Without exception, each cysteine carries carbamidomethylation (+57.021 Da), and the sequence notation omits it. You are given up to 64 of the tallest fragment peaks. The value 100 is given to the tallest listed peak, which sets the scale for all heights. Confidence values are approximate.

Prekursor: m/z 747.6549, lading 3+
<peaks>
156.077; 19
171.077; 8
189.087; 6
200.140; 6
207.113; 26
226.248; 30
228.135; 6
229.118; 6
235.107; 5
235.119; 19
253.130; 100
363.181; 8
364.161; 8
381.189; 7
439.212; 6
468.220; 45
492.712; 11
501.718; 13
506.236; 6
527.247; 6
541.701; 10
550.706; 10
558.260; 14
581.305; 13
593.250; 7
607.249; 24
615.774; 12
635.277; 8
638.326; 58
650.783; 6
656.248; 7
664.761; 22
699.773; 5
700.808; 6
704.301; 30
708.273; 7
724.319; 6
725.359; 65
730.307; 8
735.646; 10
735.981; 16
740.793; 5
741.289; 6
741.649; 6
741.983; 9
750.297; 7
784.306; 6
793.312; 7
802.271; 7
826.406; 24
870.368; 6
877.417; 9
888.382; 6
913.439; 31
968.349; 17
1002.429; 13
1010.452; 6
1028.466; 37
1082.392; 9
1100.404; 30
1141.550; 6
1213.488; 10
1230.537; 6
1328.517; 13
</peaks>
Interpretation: SFDRES(+79.97)PSNLDSTSGISQPH
Confidence: very high
Modified residues: phosphorylation on S6; Chemical formula: C89H138N27O39P; Calculated mass: 2239.9383 Da; Mass error: +2.0 ppm; Share of listed intensity explained: 84%; Cleavages seen: 15 of 19; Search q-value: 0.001; Observed mass: 2239.943 Da
Annotated peaks: {"y1": 156.08, "internal ST-18": 171.08, "internal ST": 189.09, "internal NL-28": 200.14, "a2": 207.11, "internal NL": 228.14, "internal LD": 229.12, "b2": 235.11, "y2-18": 235.12, "y2": 253.13, "y7^2": 363.18, "y3-17": 364.16, "y3": 381.19, "y4": 468.22, "b9-98^2": 501.72, "b4": 506.24, "internal PSNLD": 527.25, "b9-18^2": 541.70, "b9^2": 550.71, "b10-98^2": 558.26, "y5": 581.31, "b10^2": 607.25, "b11-98^2": 615.77, "b5": 635.28, "y6": 638.33, "b11-17^2": 656.25, "b11^2": 664.76, "b6-98": 704.30, "b12^2": 708.27, "y7": 725.36, "prec-18^3": 741.65, "prec-17^3": 741.98, "b14-18^2": 793.31, "b6": 802.27, "y8": 826.41, "b8-98": 888.38, "y9": 913.44, "b8-18": 968.35, "b9-98": 1002.43, "y10-18": 1010.45, "y10": 1028.47, "b9-18": 1082.39, "b9": 1100.40, "y11": 1141.55, "b10": 1213.49, "b11-98": 1230.54, "b11": 1328.52}

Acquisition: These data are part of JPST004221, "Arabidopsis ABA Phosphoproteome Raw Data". The sample originates from Arabidopsis thaliana. Digestion protease: trypsin. Fragmentation by HCD; spectra measured on Q Exactive.